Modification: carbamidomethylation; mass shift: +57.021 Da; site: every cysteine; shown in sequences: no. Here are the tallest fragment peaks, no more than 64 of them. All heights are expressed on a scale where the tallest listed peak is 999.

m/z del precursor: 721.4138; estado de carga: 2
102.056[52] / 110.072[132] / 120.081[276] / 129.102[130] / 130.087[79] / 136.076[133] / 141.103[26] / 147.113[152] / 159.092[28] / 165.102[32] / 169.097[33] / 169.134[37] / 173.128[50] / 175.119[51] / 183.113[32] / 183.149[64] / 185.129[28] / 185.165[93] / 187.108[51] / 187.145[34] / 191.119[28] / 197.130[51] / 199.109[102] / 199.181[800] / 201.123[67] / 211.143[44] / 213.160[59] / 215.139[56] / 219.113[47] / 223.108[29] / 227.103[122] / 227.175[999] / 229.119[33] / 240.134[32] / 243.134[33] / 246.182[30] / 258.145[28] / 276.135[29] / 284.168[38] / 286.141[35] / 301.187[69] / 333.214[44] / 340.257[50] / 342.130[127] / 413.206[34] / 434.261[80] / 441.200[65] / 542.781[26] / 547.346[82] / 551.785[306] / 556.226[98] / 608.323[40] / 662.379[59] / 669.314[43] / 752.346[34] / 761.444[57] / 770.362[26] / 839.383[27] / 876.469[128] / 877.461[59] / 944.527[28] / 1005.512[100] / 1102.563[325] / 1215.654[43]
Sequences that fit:
- ILLPEDVDLTSVK (confidence 0.99)
Molecular formula: C65H112N14O22; Calculated mass: 1440.8076 Da; Precursor mass error: +3.8 ppm; Share of listed intensity explained: 76%; Protein: Heat shock protein Hsp-16.48/Hsp-16.49 (hsp-16.48, P02513); Location: 100-112; Protein's organism: Caenorhabditis elegans; Specificity: one end was not made by the enzyme; Residues whose order the peaks leave open: none
Peaks accounted for: 227.18 (b2) | 199.18 (a2) | 1102.56 (y10) | 551.79 (y10++) | 147.11 (y1) | 129.10 (y1-H2O) | 876.47 (y8) | 342.13 (internal-PED) | 227.10 (internal-PE) | 199.11 (internal-PE-CO) | 1005.51 (y9) | 556.23 (internal-PEDVD) | 547.35 (y5) | 434.26 (y4) | 130.09 (y1-NH3) | 201.12 (internal-DL-CO) | 441.20 (internal-PEDV) | 183.15 (internal-LP-CO) | 877.46 (b8-H2O) | 662.38 (y6) | 761.44 (y7) | 215.14 (internal-LT) | 102.06 (immonium E) | 187.11 (internal-SV) | 197.13 (internal-LT-H2O) | 340.26 (b3) | 333.21 (y3) | 211.14 (internal-LP) | 669.31 (internal-PEDVDL) | 1215.65 (y11) | 608.32 (y11++) | 187.15 (internal-LT-CO) | 229.12 (internal-DL) | 169.10 (internal-SV-H2O) | 246.18 (y2) | 542.78 (y10-H2O++)

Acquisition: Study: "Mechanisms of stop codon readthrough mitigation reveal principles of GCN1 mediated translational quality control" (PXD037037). Species listed for the study: Caenorhabditis elegans and Homo sapiens. Digest: trypsin. How were the spectra acquired? On Q Exactive HF, using HCD.